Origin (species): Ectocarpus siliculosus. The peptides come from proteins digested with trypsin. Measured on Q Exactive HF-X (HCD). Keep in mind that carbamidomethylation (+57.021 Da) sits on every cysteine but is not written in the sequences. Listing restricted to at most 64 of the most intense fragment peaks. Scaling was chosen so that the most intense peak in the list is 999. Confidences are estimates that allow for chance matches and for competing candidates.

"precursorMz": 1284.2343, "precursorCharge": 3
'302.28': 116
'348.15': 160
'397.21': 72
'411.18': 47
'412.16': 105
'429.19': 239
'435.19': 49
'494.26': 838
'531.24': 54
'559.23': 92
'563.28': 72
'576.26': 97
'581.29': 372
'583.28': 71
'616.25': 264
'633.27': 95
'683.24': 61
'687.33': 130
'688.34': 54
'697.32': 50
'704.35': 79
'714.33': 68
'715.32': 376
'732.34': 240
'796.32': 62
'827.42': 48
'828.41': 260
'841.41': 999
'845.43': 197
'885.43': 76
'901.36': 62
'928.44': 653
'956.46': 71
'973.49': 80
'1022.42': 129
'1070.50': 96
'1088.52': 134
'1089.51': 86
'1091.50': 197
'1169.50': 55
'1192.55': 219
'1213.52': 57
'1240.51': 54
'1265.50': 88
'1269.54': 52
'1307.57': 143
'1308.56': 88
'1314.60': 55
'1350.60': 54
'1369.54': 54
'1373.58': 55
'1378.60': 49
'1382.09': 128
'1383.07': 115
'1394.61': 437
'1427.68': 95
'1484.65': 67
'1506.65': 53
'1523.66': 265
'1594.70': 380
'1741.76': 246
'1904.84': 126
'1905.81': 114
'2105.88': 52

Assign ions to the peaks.
348.15 -> internal FAE; 397.21 -> y3; 411.18 -> b3-H2O; 412.16 -> b3-NH3; 429.19 -> b3; 435.19 -> internal FAES; 494.26 -> y4; 559.23 -> b4-NH3; 563.28 -> y5-H2O; 576.26 -> b4; 581.29 -> y5; 616.25 -> b5-NH3; 633.27 -> b5; 704.35 -> a6; 714.33 -> b6-H2O; 715.32 -> b6-NH3; 732.34 -> b6; 827.42 -> b7-H2O; 828.41 -> b7-NH3; 841.41 -> y7; 845.43 -> b7; 885.43 -> b8-NH3; 928.44 -> y8; 956.46 -> b9-NH3; 973.49 -> b9; 1070.50 -> b10-H2O; 1088.52 -> b10; 1091.50 -> y9; 1192.55 -> y10; 1307.57 -> y11; 1314.60 -> b12; 1373.58 -> y25-NH3++; 1382.09 -> y25++; 1394.61 -> y12; 1427.68 -> b13; 1506.65 -> y13-NH3; 1523.66 -> y13; 1594.70 -> y14; 1741.76 -> y15; 1904.84 -> y16; 2105.88 -> y18

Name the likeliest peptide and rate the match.
QNWFGVIGADPELGGGM[Oxidation]SNYFAESDTYSPYSPYSK - very strong, 99%

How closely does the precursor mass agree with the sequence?
Calculated m/z: 1284.2333; error: +0.8 ppm.